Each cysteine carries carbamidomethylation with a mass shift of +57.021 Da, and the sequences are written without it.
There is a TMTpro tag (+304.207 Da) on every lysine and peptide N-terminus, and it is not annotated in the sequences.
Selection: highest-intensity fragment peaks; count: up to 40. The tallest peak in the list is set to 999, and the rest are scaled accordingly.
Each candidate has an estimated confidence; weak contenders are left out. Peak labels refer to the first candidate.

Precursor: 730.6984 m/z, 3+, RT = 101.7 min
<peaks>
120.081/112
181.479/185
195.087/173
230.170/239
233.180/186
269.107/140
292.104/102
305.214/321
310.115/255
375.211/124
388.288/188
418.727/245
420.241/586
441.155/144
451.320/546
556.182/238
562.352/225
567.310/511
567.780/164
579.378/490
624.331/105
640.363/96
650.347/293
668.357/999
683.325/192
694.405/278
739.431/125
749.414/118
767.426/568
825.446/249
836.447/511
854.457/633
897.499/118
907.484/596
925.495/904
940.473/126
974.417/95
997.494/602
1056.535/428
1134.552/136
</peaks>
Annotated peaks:
451.320: y_1 +K
579.378: y_2 +Q
694.405: y_3 +D
825.446: y_4 +M
940.473: y_5 +D
997.494: y_6 +G
1134.552: y_7 +H
567.780: y_7(2+)
420.241: b_1 +D
567.310: b_2 +F
668.357: b_3 +T
767.426: b_4 +V
854.457: b_5 +S
925.495: b_6 +A
1056.535: b_7 +M
683.325: b_10(2+) +HGD
562.352: y_2-NH3
650.347: b_3-H2O
749.414: b_4-H2O
836.447: b_5-H2O
907.484: b_6-H2O
640.363: a_3
739.431: a_4
897.499: a_6
195.087: int HG
269.107: int MH
310.115: int HGD
441.155: int MHGD
120.081: Imm-F
305.214: intact tag
Hits:
#1 DFTVSAMHGDMDQK - firm, 99%
Mods: only the fixed ones
Molecular formula: C81[13C]14H150N20[15N]4O30S2
Monoisotopic mass: 2189.0742 Da
Error: -0.4 ppm
Matched intensity: 86%
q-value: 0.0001

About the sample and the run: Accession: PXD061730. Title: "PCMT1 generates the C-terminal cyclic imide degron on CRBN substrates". Species listed for the study: Homo sapiens and Mus musculus. Sample details: run type: fraction series; material: hippocampus; tmt channels: wild type and Crbn knockout mice (4 each); fraction: 14. Enzyme used for proteolysis: trypsin. Tandem mass spectra were obtained on Orbitrap Eclipse by means of HCD fragmentation.